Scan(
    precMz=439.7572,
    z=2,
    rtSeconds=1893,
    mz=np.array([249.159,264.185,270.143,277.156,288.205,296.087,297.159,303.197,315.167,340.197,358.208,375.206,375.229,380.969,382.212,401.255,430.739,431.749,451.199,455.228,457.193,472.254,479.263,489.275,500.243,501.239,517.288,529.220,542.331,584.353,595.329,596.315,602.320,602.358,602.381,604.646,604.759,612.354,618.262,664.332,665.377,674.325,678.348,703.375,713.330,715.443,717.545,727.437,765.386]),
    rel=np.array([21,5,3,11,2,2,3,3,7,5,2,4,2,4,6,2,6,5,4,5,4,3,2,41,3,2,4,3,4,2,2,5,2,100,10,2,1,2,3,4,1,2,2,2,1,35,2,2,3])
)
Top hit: YLINSLR (confidence 99%)
Molecular formula: C40H67N11O11; Share of listed intensity explained: 64%; Bonds covered: 5 of 6; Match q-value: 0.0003; Measured neutral mass: 877.500 Da
Assigned peaks:
mz,ion
288.205,y2
375.229,y3
489.275,y4
602.358,y5
715.443,y6
277.156,b2
358.208,y3-NH3
472.254,y4-NH3
584.353,y5-H2O
249.159,a2
315.167,int. INS

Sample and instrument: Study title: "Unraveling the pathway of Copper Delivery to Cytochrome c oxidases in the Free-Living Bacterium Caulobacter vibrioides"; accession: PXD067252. Source organism: Caulobacter vibrioides NA1000. Sample details: strain: NA1000; material: whole cells. Cleaved with trypsin. The mass spectrometer used for acquisition was timsTOF Pro.